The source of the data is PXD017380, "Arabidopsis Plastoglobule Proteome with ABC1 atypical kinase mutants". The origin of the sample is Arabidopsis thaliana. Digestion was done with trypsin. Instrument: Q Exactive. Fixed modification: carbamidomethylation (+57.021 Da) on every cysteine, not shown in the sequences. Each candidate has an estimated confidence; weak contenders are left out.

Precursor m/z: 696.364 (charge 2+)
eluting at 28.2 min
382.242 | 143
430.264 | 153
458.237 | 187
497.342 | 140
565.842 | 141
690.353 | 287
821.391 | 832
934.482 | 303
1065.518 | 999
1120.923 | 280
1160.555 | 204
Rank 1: IGGVMIMGDRGTGK
Probability: 90%
Other possibilities: none
Labelled peaks: b5 458.237; y7 690.353; y8 821.391; y9 934.482; y10 1065.518